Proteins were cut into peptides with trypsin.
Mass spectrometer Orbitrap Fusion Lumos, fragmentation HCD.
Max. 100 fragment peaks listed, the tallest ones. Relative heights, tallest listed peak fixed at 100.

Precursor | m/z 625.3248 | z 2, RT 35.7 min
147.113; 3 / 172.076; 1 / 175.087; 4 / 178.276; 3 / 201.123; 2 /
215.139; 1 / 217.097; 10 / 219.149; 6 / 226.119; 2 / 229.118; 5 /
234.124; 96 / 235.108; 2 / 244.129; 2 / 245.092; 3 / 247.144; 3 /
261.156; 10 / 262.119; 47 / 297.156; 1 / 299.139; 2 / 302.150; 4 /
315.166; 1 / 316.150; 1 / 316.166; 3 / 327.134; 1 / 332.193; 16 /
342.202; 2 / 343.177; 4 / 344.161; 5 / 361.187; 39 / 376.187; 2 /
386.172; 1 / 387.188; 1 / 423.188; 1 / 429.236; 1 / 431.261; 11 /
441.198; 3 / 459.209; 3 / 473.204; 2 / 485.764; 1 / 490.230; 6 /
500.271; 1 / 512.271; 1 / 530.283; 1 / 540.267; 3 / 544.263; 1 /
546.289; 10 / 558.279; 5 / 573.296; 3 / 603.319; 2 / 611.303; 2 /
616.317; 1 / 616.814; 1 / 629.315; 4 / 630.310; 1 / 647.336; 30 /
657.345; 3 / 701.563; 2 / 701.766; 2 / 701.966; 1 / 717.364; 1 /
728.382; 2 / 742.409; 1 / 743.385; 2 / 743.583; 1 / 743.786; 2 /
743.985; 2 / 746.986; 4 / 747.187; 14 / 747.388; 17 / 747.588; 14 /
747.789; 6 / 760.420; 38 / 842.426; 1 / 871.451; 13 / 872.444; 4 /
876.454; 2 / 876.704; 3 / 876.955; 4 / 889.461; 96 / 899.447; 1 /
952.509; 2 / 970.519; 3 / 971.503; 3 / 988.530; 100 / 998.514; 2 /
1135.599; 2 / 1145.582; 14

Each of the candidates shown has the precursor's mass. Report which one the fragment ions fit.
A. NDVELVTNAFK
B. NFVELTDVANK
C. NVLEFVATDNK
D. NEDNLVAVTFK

B. Matched b and y fragment ions: 2 for A, 14 for B, 6 for C and 2 for D.

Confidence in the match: 99%
Peak labels:
147.113,y1
201.123,internal VE-CO
215.139,internal LT
219.149,internal FV-CO
229.118,internal VE
234.124,a2
244.129,y2-NH3
245.092,b2-NH3
247.144,internal FV
261.156,y2
262.119,b2
315.166,y3-NH3
316.150,internal TDV
332.193,y3
342.202,internal VEL
343.177,b3-H2O
344.161,b3-NH3
361.187,b3
376.187,internal FVE
387.188,internal TDVA
429.236,internal LTDV
431.261,y4
459.209,internal ELTD
473.204,b4-NH3
485.764,y9-H2O^2
490.230,b4
546.289,y5
603.319,b5
616.317,precursor-H2O^2
616.814,precursor-NH3^2
630.310,y6-NH3
647.336,y6
742.409,y7-H2O
760.420,y7
871.451,y8-H2O
872.444,y8-NH3
889.461,y8
970.519,y9-H2O
971.503,y9-NH3
988.530,y9
1135.599,y10